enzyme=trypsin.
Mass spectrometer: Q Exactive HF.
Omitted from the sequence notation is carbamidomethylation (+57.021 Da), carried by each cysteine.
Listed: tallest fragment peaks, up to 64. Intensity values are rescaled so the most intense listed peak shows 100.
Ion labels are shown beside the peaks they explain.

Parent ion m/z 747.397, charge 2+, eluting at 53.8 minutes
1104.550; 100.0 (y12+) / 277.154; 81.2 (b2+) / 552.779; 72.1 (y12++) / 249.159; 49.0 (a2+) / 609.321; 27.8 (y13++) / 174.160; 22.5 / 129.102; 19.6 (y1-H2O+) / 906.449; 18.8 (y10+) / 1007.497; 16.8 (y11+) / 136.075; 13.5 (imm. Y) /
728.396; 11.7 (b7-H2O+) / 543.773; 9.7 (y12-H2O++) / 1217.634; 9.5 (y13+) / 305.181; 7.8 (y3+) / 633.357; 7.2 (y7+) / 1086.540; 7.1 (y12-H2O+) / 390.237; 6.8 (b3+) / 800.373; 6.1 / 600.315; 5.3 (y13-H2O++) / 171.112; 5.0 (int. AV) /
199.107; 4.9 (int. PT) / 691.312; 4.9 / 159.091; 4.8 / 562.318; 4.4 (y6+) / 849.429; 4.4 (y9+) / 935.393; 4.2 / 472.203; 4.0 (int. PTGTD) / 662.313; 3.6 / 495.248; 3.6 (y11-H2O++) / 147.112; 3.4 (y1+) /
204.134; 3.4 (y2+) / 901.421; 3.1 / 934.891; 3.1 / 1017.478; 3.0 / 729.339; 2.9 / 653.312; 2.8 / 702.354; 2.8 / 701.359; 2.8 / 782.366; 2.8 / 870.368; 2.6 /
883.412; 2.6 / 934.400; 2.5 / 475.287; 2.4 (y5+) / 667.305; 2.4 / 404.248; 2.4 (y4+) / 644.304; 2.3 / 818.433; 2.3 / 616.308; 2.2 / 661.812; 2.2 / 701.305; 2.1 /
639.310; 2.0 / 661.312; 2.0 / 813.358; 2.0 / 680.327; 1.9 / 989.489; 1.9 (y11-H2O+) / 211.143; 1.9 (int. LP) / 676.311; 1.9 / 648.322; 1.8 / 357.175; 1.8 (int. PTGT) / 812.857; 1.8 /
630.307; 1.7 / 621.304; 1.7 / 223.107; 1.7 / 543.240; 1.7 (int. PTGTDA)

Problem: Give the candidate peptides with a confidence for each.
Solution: IYLPTGTDASAVTGK
Confidence: 0.99